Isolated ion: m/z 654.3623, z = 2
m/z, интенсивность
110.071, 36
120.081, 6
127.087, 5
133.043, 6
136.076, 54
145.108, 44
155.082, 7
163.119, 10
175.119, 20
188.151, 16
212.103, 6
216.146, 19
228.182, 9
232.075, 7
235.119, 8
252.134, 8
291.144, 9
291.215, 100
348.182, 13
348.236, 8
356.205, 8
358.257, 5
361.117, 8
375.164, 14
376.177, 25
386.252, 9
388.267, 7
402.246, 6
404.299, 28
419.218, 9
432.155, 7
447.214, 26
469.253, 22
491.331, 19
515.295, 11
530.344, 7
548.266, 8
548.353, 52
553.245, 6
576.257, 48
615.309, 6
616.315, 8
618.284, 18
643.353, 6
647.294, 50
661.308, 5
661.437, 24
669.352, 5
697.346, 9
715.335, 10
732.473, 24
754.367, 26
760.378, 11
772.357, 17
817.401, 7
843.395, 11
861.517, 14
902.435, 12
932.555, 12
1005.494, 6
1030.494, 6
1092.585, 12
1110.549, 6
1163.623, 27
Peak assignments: {"291.215": "y1", "404.299": "y2", "491.331": "y3", "548.353": "y4", "661.437": "y5", "732.473": "y6", "861.517": "y7", "932.555": "y8", "1092.585": "y9", "216.146": "b1", "376.177": "b2", "447.214": "b3", "576.257": "b4", "647.294": "b5", "760.378": "b6", "817.401": "b7", "530.344": "y4-H2O", "188.151": "a1", "348.182": "a2", "419.218": "a3", "548.266": "a4", "232.075": "internal C[Carbamidomethyl]A", "361.117": "internal C[Carbamidomethyl]AE", "432.155": "internal C[Carbamidomethyl]AEA", "133.043": "imm. C(cam)", "145.108": "whole tag"}
Leading candidate: [iTRAQ4plex]-AC[Carbamidomethyl]AEALGSLK[iTRAQ4plex]
Certainty: high, 99%
Mass error: -4.4 ppm
Bonds covered: 9 of 9
Neutral mass: 1306.710 Da
Order taken from the database: none

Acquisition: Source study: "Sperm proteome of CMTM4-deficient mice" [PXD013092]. Derived from Mus musculus. The sample: material: sperm; itraq mix: Cmtm4 knockout and wild type. Cleavage enzyme: trypsin. Instrument used: Q Exactive.